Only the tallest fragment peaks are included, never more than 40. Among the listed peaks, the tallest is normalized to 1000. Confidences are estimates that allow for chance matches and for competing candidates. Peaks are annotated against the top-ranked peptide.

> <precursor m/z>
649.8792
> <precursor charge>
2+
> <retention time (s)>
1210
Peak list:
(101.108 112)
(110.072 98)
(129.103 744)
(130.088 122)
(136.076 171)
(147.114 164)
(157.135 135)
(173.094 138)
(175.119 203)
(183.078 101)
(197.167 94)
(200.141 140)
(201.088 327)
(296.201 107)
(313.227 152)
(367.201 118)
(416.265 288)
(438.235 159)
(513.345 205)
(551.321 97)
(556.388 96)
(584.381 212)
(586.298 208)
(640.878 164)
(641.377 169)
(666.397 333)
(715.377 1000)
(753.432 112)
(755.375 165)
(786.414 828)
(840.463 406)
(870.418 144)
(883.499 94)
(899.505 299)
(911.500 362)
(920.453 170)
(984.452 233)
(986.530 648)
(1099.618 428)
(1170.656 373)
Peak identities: 101.11 a1 | 175.12 y1 | 200.14 b2 | 296.20 b3-NH3 | 313.23 b3 | 416.27 y4 | 513.35 b5 | 556.39 a6 | 584.38 b6 | 640.88 precursor-H2O++ | 641.38 precursor-H2O++ iso1 | 715.38 y7 | 786.41 y8 | 883.50 b9 | 899.51 y9 | 986.53 y10 | 1099.62 y11 | 1170.66 y12
First choice: KALSIAPSDAGLR - high, 99%
Modifications: none
Formula: C56H99N17O18
Calculated mass: 1297.7354 Da
Precursor error: +6.5 ppm
Matched intensity: 55%
Residues the ladder does not order: P7-D9, A10-L12
Probable second peptide in the scan: EAINDGM[+15.9949]IAGYK (2+, m/z 649.31): 147.11 y1 | 201.09 b2 | 367.20 y3 | 438.24 y4 | 551.32 y5 | 984.45 y9

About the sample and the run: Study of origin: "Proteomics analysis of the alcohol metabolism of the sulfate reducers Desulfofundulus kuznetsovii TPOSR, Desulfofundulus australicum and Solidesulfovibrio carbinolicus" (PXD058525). The sample: material: cells; genotype: wild type; treatment: electron donor: methanol; dose: 20 mM; medium: sulfate basal medium with cobalt and vitamin B12; time: mid-exponential phase. Protease used: trypsin. Note that the data were acquired on Orbitrap Exploris 480 with HCD fragmentation.